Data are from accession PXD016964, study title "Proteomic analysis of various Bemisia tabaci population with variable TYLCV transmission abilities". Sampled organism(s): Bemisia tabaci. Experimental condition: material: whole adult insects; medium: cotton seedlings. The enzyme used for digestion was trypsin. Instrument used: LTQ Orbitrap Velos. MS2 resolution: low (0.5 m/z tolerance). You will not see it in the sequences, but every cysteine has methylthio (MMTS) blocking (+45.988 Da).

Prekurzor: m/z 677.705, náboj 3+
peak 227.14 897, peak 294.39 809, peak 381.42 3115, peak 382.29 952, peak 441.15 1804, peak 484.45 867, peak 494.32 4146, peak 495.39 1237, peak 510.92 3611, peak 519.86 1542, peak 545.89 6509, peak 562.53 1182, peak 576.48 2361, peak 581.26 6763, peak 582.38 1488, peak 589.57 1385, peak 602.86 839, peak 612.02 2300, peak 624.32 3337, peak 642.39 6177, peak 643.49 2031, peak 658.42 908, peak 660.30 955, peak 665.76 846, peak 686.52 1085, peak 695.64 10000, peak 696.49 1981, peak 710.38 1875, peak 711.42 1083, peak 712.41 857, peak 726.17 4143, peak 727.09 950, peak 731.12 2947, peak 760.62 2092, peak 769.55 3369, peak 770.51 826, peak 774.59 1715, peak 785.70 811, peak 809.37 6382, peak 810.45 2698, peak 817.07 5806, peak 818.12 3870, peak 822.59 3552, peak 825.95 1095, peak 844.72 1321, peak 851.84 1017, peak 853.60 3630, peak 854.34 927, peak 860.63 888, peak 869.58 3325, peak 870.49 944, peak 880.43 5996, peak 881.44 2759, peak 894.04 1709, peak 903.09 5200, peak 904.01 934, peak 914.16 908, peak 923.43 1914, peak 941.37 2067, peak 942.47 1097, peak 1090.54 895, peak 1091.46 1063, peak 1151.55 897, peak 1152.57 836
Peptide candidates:
1. ILVASSAPDSPIAEVSISFK (prob. 0.99)
Chemical formula: C92H151N21O30 | Monoisotopic mass: 2030.0936 Da | Explained intensity: 76% | Backbone bonds with an ion: 14 of 19 | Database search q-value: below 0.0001 | Protein match: Uncharacterized protein (BEMITA_LOCUS8091, A0A9P0AEW0) | Location: 43-62 | Observed mass: 2030.093 Da | Order not shown by the fragments: A4-S5, P8-D9, E14-V15, F19-K20
Explained peaks: 695.64: y13 2+, 581.26: y5, 545.89: y10 2+, 809.37: y7, 642.39: b7, 880.43: y8, 817.07: b17-H2O 2+, 903.09: y18 2+, 494.32: y4, 726.17: b15 2+, 853.60: y17 2+, 510.92: b11-H2O 2+, 769.55: b16 2+, 624.32: b7-H2O, 869.58: b18 2+, 731.12: y14 2+, 881.44: y8 M+1, 810.45: y7 M+1, 576.48: b12 2+, 612.02: b13 2+, 941.37: b10, 643.49: b7 M+1, 923.43: b10-H2O, 774.59: y15 2+, 894.04: y18-H2O 2+, 519.86: b11 2+, 582.38: y5 M+1, 589.57: y11 2+, 495.39: y4 M+1, 942.47: b10 M+1, 825.95: b17 2+, 686.52: y13-H2O 2+, 854.34: b9, 1151.55: b12, 227.14: b2, 1090.54: y10, 860.63: b18-H2O 2+, 602.86: b13-H2O 2+